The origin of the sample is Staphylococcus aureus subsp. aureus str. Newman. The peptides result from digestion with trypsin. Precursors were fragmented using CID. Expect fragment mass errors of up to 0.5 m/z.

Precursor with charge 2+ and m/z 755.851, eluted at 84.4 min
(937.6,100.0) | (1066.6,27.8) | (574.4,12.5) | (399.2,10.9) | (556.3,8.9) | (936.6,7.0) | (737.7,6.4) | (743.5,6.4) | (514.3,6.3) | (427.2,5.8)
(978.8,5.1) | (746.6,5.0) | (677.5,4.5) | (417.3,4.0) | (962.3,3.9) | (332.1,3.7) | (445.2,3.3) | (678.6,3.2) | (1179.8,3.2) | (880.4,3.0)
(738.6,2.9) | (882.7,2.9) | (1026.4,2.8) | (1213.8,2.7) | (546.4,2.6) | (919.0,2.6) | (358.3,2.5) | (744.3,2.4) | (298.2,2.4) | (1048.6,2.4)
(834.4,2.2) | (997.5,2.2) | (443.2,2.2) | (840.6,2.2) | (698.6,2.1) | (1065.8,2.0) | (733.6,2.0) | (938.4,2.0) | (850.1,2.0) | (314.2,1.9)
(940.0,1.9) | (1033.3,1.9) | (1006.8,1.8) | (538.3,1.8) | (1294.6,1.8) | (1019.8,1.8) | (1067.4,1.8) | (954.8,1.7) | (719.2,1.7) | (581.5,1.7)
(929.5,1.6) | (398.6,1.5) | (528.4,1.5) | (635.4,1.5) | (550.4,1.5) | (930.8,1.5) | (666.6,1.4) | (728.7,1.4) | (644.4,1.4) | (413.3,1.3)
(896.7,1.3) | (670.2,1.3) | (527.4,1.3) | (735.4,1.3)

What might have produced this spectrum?
1. ESDIEPYYTDIR[Label:13C(6)15N(4)]	0.99

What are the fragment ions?
298.2 y2; 332.1 b3; 417.3 a4; 427.2 b4-H2O; 445.2 b4; 514.3 y4; 546.4 a5; 556.3 b5-H2O; 574.4 b5; 677.5 y5; 834.4 b7; 840.6 y6; 937.6 y7; 997.5 b8; 1048.6 y8-H2O; 1066.6 y8; 1179.8 y9

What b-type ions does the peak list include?
b3, b4, b5, b7 and b8.

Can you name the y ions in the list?
y2, y4, y5, y6, y7, y8 and y9.

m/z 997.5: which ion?
The ion at m/z 997.5 is b8, corresponding to the first 8 residues (ESDIEPYY), charge 1+.

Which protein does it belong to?
Coproporphyrin III ferrochelatase (cpfC, P64124), residues 18 to 29.